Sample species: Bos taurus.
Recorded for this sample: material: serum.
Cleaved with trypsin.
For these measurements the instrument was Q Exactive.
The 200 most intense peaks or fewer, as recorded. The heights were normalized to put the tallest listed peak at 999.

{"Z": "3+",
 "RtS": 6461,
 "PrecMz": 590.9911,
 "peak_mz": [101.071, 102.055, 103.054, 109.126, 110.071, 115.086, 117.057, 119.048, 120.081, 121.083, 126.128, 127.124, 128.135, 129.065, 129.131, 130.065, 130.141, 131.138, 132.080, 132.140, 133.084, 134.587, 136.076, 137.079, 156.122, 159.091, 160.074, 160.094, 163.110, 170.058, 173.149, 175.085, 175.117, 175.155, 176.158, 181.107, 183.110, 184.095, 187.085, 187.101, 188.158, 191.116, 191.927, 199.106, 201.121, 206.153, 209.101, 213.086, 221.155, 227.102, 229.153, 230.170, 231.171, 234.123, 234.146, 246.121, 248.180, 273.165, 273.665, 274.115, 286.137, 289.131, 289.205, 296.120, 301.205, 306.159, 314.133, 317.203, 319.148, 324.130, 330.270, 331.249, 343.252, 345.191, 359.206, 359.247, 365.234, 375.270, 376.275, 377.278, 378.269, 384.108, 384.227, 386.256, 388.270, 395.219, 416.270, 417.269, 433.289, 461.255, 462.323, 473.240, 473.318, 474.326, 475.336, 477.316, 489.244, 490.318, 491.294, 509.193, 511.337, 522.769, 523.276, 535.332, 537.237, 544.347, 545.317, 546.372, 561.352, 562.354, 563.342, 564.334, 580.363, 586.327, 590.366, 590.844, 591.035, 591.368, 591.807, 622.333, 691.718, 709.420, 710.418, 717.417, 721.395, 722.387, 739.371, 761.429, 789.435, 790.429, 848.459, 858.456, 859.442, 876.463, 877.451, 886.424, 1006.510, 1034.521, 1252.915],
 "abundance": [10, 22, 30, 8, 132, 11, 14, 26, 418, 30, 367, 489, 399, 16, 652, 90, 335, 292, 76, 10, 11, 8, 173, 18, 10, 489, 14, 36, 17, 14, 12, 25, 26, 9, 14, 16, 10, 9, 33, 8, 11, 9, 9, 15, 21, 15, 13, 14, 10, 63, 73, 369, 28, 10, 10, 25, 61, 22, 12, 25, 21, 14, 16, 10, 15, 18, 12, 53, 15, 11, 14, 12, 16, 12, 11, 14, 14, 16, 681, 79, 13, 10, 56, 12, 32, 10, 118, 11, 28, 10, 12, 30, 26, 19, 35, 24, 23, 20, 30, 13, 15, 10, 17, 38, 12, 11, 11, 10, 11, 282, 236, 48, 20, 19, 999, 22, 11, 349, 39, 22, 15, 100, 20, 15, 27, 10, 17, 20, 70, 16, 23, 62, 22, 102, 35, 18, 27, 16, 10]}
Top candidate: (+229.16)-SVFPESWFWK(+229.16)
Posterior probability: 99%
Alternatives: -
PTMs: a TMT 6/10/11-plex tag on the N-terminus and a TMT 6/10/11-plex tag on K10
Molecular formula: C83[13C]8H125N15[15N]2O19
Monoisotopic mass: 1769.9547 Da
Error: -1.8 ppm
Cleavages seen: 8 of 9
Protein: Complement C3 (LOC528040, E1B805)
Protein positions: 769-778
Residues the ladder does not order: P4-E5
What each peak is: 376.275 = y1; 129.131 = reporter ion; 127.124 = reporter ion; 159.091 = W immonium; 120.081 = F immonium; 128.135 = reporter ion; 230.170 = tag ion; 126.128 = reporter ion; 130.141 = reporter ion; 131.138 = reporter ion; 562.354 = y2; 563.342 = b3; 416.270 = b2; 876.463 = b6; 709.420 = y3; 377.278 = y1 isotope; 789.435 = b5; 227.102 = int PE; 858.456 = b6-H2O; 317.203 = b1; 160.094 = W immonium isotope; 388.270 = a2; 121.083 = F immonium isotope; 473.240 = int VFPE; 231.171 = tag ion isotope; 102.055 = E immonium; 273.165 = y2-NH3++; 710.418 = y3 isotope; 289.205 = a1; 199.106 = int PE-CO; 359.247 = y1-NH3; 314.133 = int PES; 273.665 = y2-NH3++ isotope; 544.347 = y2-H2O; 417.269 = b2 isotope; 132.140 = reporter ion isotope